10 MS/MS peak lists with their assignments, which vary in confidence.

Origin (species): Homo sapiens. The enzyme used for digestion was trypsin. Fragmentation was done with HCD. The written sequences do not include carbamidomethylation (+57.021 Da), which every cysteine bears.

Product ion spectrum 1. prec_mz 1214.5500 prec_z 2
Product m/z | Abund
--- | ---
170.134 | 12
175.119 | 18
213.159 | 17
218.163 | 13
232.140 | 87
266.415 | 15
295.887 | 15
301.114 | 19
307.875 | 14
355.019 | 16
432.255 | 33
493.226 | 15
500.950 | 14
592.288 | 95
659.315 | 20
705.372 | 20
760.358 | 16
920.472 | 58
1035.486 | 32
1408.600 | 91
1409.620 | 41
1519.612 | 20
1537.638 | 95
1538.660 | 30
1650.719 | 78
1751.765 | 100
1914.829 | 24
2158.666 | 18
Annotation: 175.119 -> y1 +R; 232.140 -> y2 +G; 432.255 -> y4 +TV; 592.288 -> y5 +C; 705.372 -> y6 +I; 920.472 -> y8 +SQ; 1035.486 -> y9 +D; 1408.600 -> y12 +DEE; 1537.638 -> y13 +E; 1650.719 -> y14 +L; 1751.765 -> y15 +T; 1914.829 -> y16 +Y; 213.159 -> b2 +VL; 1519.612 -> y13-18; 760.358 -> b7-17; 301.114 -> GEN internal
Possible identities:
1) VLGENYTLEDEEDSQICTVGR selected as M+1 - 0.60
2) VLGEN(+0.98)YTLEDEEDSQICTVGR - 0.25
Deamidation and a 13C precursor both add about 1 Da.
Protein: 116 kDa U5 small nuclear ribonucleoprotein component (EFTUD2, Q15029)
Protein's organism: Homo sapiens
Neutral mass: 2427.085 Da (M+1 peak)

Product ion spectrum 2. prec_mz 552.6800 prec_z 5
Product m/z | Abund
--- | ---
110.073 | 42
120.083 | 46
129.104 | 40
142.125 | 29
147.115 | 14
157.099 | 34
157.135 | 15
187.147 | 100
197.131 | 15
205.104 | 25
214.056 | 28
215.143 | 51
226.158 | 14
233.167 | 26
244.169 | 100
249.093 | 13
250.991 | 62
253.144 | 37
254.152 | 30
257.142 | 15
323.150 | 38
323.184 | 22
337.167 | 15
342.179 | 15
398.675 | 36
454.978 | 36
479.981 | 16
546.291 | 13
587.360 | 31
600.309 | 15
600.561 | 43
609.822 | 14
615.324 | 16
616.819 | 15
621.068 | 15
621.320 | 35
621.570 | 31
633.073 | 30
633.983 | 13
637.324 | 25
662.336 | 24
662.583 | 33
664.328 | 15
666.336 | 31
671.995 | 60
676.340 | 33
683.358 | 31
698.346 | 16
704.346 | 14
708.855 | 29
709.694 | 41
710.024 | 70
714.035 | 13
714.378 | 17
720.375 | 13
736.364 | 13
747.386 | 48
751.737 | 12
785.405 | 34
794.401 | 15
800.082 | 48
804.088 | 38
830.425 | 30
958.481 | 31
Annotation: 147.115 -> y1 +K; 244.169 -> y2 +P; 546.291 -> y5 +NST; 683.358 -> y6 +H; 342.179 -> y6(2+); 830.425 -> y7 +F; 958.481 -> y8 +Q; 633.983 -> y16(3+); 671.995 -> y17(3+) +N; 709.694 -> y18(3+) +L; 747.386 -> y19(3+) +L; 800.082 -> y21(3+) +GT; 215.143 -> b2 +IT; 609.822 -> b11(2+); 129.104 -> y1-18; 226.158 -> y2-18; 666.336 -> y6-17; 197.131 -> b2-18; 615.324 -> b6-18; 187.147 -> a2; 110.073 -> Imm-H; 120.083 -> Imm-F; 710.024 -> y18(3+) isotope
Possible identities:
1) ITM(+15.99)GTLLNSDRDHAFLQFHNSTPK - 0.99
Cleavages seen: 13 of 23
Protein: Voltage-dependent calcium channel gamma-3 subunit (CACNG3, O60359)
Protein's organism: Homo sapiens
Neutral mass: 2758.364 Da

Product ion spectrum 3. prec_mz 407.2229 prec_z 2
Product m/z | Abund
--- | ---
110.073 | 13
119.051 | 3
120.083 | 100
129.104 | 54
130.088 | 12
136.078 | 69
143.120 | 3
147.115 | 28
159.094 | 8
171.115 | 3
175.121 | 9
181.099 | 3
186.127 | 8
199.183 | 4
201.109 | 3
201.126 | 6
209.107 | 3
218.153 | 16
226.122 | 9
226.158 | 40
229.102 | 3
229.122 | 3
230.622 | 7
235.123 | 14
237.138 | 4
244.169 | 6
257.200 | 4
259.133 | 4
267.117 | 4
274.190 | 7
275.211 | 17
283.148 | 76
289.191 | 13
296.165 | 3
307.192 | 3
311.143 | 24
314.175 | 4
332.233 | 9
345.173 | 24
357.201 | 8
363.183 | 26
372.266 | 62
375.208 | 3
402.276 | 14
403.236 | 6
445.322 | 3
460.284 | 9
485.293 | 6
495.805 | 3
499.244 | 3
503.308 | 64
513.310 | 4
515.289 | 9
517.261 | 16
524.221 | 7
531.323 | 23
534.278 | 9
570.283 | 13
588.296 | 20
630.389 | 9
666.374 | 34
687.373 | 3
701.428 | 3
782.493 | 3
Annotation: 147.115 -> y1 +K; 275.211 -> y2 +K; 372.266 -> y3 +P; 503.308 -> y4 +M; 666.374 -> y5 +Y; 311.143 -> b2 +FY; 129.104 -> y1-18; 130.088 -> y1-17; 257.200 -> y2-18; 485.293 -> y4-18; 283.148 -> a2; 201.109 -> MP-28 internal; 226.158 -> PK internal; 229.102 -> MP internal; 357.201 -> MPK internal; 120.083 -> Imm-F; 136.078 -> Imm-Y
Possible identities:
1) FYMPKK - 0.99
Cleavages seen: 5 of 5
Protein: Interleukin-2 (IL2, P60568)
Protein's organism: Homo sapiens
Neutral mass: 812.431 Da

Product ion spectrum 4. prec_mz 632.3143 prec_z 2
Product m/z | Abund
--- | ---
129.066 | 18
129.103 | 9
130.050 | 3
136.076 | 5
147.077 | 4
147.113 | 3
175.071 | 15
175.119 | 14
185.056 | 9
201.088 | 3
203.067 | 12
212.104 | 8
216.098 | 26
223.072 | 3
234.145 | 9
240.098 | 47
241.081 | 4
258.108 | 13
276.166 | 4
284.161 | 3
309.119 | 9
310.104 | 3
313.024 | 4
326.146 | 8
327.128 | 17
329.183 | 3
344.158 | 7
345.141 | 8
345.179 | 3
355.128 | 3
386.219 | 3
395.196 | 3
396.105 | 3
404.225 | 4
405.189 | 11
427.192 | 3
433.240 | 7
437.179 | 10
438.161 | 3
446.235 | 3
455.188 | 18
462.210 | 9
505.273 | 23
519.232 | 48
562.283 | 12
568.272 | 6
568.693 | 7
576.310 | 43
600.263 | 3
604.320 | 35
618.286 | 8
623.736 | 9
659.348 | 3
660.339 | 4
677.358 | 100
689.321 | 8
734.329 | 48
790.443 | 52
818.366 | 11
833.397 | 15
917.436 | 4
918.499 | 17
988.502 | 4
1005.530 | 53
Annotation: 175.119 -> y1 +R; 276.166 -> y2 +T; 404.225 -> y3 +Q; 505.273 -> y4 +T; 576.310 -> y5 +A; 677.358 -> y6 +T; 790.443 -> y7 +L; 918.499 -> y8 +Q; 1005.530 -> y9 +S; 258.108 -> b2 +EQ; 345.141 -> b3 +S; 386.219 -> y3-18; 659.348 -> y6-18; 988.502 -> y9-17; 240.098 -> b2-18; 241.081 -> b2-17; 327.128 -> b3-18; 455.188 -> b4-18; 568.272 -> b5-18; 216.098 -> QS internal; 326.146 -> QSQ-18 internal; 329.183 -> SQL internal; 344.158 -> QSQ internal
Possible identities:
1) EQSQLTATQTR selected as M+1 - 0.90
Cleavages seen: 9 of 10
Protein: Pre-mRNA-processing-splicing factor 8 (PRPF8, Q6P2Q9)
Protein's organism: Homo sapiens
Neutral mass: 1262.614 Da (M+1 peak)

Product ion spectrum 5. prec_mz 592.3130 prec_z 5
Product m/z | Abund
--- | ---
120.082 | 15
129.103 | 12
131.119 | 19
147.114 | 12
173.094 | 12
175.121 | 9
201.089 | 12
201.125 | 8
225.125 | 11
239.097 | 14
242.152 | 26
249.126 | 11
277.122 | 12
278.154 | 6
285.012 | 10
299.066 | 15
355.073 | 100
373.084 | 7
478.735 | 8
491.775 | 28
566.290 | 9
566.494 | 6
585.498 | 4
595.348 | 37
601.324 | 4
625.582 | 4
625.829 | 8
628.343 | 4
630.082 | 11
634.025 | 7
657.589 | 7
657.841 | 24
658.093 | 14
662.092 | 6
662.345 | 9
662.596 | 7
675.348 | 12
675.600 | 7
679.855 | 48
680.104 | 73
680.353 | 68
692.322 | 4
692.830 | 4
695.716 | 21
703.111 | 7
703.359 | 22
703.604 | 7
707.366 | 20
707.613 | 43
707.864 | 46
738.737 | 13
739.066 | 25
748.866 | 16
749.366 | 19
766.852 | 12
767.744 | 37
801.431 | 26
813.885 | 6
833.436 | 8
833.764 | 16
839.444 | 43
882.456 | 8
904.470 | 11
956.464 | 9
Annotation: 175.121 -> y1 +R; 595.348 -> y14(3+); 695.716 -> y16(3+) +WD; 738.737 -> y17(3+) +E; 767.744 -> y18(3+) +S; 801.431 -> y19(3+) +T; 839.444 -> y20(3+) +N; 882.456 -> y21(3+) +E; 242.152 -> b2 +LQ; 225.125 -> b2-17; 739.066 -> y17(3+) isotope
Possible identities:
1) LQAENTSEWDKREILEREKQGLER - 0.90
Cleavages seen: 9 of 23
Protein: Coiled-coil domain-containing protein 102B (CCDC102B, Q68D86)
Protein's organism: Homo sapiens
Neutral mass: 2956.529 Da

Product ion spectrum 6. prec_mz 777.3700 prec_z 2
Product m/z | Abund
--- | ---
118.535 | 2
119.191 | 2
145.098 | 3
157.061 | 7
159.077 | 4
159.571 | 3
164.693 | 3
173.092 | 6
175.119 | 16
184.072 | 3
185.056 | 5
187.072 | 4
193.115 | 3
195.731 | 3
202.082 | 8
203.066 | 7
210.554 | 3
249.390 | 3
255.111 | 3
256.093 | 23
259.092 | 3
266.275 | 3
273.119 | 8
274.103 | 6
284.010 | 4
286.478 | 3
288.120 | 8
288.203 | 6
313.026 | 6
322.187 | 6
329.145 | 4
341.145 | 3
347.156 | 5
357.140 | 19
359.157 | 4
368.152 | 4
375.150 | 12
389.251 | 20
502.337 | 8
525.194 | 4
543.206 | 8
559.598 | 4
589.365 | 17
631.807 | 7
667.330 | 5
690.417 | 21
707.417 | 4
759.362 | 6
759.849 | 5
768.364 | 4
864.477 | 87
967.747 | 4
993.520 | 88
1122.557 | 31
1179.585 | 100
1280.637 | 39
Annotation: 175.119 -> y1 +R; 288.203 -> y2 +I; 389.251 -> y3 +T; 502.337 -> y4 +L; 589.365 -> y5 +S; 690.417 -> y6 +T; 864.477 -> y8 +SS; 993.520 -> y9 +E; 1122.557 -> y10 +E; 1179.585 -> y11 +G; 1280.637 -> y12 +T; 203.066 -> b2 +N(+0.98)S; 274.103 -> b3 +A; 375.150 -> b4 +T; 631.807 -> y12-18(2+); 667.330 -> y13-18(2+); 185.056 -> b2-18; 256.093 -> b3-18; 357.140 -> b4-18; 543.206 -> b6-18; 347.156 -> a4; 768.364 -> parent-18(2+); 145.098 -> AT-28 internal; 159.077 -> SA internal; 173.092 -> AT internal; 187.072 -> GE internal; 259.092 -> EE internal; 288.120 -> TGE internal; 359.157 -> ATGE internal
Possible identities:
1) N(+0.98)SATGEESSTSLTIR - 0.98
Cleavages seen: 12 of 14
Protein: Pregnancy-specific beta-1-glycoprotein 11 (PSG11, Q9UQ72)
Protein's organism: Homo sapiens
Neutral mass: 1552.725 Da

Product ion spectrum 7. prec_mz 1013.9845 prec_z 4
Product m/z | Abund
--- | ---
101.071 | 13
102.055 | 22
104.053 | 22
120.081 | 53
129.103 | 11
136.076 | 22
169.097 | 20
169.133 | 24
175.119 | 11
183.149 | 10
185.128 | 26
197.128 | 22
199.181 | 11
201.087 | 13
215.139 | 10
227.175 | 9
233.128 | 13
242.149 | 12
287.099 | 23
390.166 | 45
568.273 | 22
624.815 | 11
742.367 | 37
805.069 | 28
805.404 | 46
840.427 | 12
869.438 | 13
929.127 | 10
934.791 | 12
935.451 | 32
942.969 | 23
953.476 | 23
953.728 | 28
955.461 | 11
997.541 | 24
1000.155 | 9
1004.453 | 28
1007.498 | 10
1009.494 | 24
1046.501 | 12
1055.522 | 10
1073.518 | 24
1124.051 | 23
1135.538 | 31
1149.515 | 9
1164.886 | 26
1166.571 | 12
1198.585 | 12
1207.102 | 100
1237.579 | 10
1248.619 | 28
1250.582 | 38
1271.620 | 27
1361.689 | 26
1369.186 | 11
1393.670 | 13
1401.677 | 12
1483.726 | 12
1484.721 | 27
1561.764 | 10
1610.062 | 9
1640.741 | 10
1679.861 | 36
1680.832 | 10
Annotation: 997.541 -> y9; 1073.518 -> y19(2+); 1207.102 -> y22(2+) +PAV; 805.069 -> y22(3+); 1271.620 -> y23(2+) +E; 1401.677 -> y25(2+) +PY; 934.791 -> y25(3+); 242.149 -> b2 +LQ; 129.103 -> y1-18; 1361.689 -> y12-17; 1007.498 -> y18-17(2+); 1198.585 -> y22-17(2+); 390.166 -> PYE internal; 101.071 -> Imm-Q; 102.055 -> Imm-E; 104.053 -> Imm-M; 120.081 -> Imm-F; 136.076 -> Imm-Y; 805.404 -> y22(3+) isotope
Possible identities:
1) LQSGQFGDVGFN(+0.98)PYEPAVDFFSGDVMIHPVTNRPADK - 0.30
2) LQSGQ(+0.98)FGDVGFNPYEPAVDFFSGDVMIHPVTNRPADK - 0.20
3) none of these - 0.50
Positional isomers that this scan does not fully resolve.
Neutral mass: 4051.909 Da

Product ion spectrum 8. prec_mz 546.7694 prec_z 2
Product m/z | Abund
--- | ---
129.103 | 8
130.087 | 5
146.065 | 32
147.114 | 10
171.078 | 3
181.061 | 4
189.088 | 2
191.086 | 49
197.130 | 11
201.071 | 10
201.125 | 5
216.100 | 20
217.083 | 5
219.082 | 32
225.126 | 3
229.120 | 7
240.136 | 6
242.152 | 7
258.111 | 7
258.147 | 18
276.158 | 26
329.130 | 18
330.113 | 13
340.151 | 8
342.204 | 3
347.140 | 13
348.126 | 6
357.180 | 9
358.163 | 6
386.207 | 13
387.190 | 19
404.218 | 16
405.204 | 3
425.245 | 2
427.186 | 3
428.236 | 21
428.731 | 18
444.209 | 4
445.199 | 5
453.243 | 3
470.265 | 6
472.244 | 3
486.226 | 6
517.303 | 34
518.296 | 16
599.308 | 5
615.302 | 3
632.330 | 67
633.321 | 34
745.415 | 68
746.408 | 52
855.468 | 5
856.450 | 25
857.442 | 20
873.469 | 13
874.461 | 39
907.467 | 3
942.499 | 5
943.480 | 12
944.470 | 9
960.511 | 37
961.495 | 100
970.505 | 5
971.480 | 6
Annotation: 147.114 -> y1 +K; 276.158 -> y2 +E; 404.218 -> y3 +Q; 517.303 -> y4 +L; 632.330 -> y5 +D; 745.415 -> y6 +I; 874.461 -> y7 +Q(+0.98); 961.495 -> y8 +S; 219.082 -> b2 +MS; 348.126 -> b3 +Q(+0.98); 129.103 -> y1-18; 130.087 -> y1-17; 258.147 -> y2-18; 386.207 -> y3-18; 387.190 -> y3-17; 615.302 -> y5-17; 856.450 -> y7-18; 428.731 -> y7-18(2+); 943.480 -> y8-18; 944.470 -> y8-17; 472.244 -> y8-18(2+); 201.071 -> b2-18; 330.113 -> b3-18; 191.086 -> a2; 189.088 -> SQ(+0.98)-28 internal; 201.125 -> ID-28 internal; 217.083 -> SQ(+0.98) internal; 229.120 -> ID internal; 242.152 -> LQ internal; 258.111 -> QE internal; 342.204 -> IDL internal; 357.180 -> DLQ internal; 358.163 -> Q(+0.98)ID internal; 445.199 -> SQ(+0.98)ID internal; 470.265 -> IDLQ internal; 486.226 -> DLQE internal
Possible identities:
1) MSQ(+0.98)IDLQEK - 0.90
2) MSQIDLQEK selected as M+1 - 0.10
Deamidation and a 13C precursor both add about 1 Da.
Cleavages seen: 8 of 8
Protein: Coiled-coil domain-containing protein 102B (CCDC102B, Q68D86)
Protein's organism: Homo sapiens
Neutral mass: 1091.524 Da

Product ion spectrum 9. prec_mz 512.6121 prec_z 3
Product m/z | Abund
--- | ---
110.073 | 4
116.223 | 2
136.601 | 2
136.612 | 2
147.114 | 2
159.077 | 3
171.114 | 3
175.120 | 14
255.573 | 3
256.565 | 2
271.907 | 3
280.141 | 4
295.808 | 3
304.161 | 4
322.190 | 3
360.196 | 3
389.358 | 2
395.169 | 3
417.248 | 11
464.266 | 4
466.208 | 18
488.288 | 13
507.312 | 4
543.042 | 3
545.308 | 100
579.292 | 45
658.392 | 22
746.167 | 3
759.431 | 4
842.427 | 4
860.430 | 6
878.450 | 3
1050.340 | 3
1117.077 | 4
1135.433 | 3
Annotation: 175.120 -> y1 +R; 304.161 -> y2 +E; 417.248 -> y3 +L; 488.288 -> y4 +A; 545.308 -> y5 +G; 658.392 -> y6 +L; 395.169 -> b4; 466.208 -> b5 +A; 579.292 -> b6 +L; 878.450 -> b9 +PTT; 860.430 -> b9-18; 159.077 -> a2; 171.114 -> LG internal; 280.141 -> AAH internal; 322.190 -> HAL internal; 110.073 -> Imm-H
Possible identities:
1) N(+0.98)AAHALPTTLGALER - 0.99
Cleavages seen: 9 of 14
Protein: Procollagen galactosyltransferase 1 (COLGALT1, Q8NBJ5)
Protein's organism: Homo sapiens
Neutral mass: 1534.814 Da

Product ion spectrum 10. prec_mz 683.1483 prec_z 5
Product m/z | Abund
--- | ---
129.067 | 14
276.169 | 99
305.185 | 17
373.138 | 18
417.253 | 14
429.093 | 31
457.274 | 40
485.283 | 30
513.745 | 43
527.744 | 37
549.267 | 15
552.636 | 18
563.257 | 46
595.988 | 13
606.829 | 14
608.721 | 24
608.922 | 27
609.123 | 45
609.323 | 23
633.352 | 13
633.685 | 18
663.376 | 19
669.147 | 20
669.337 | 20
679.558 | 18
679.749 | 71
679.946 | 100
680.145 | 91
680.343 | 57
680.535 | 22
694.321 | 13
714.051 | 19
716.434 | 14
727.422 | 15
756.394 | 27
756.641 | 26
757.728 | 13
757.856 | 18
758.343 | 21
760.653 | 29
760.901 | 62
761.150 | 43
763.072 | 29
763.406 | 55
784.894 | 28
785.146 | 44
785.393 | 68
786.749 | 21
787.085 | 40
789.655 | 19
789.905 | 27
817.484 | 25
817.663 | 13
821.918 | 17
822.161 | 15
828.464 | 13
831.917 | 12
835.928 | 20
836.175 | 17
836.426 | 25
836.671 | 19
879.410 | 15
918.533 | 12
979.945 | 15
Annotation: 276.169 -> y2 +TR; 457.274 -> y7(2+); 305.185 -> y7(3+); 606.829 -> y10(2+) +SPD; 663.376 -> y11(2+) +L; 727.422 -> y12(2+) +K; 485.283 -> y12(3+); 552.636 -> y14(3+) +SD; 633.352 -> y16(3+) +LE; 714.051 -> y18(3+) +NQ; 763.072 -> y19(3+) +F; 786.749 -> y20(3+) +A; 129.067 -> b2 +AG; 373.138 -> b4 +ED; 527.744 -> b9(2+); 563.257 -> b10(2+) +A; 757.856 -> b13(2+) +FNQ; 979.945 -> b17(2+); 679.749 -> parent-17(5+); 633.685 -> y16(3+) isotope; 679.946 -> parent-17(5+) isotope; 680.145 -> parent-17(5+) 2nd isotope; 680.343 -> parent-17(5+) 3rd isotope; 763.406 -> y19(3+) isotope; 787.085 -> y20(3+) isotope
Possible identities:
1) AGEDPYRQHAFNQLESDKLSPDRPIRDTR - 0.90
Cleavages seen: 12 of 28
Protein: Polypeptide N-acetylgalactosaminyltransferase 16 (GALNT16, Q8N428)
Protein's organism: Homo sapiens
Neutral mass: 3410.705 Da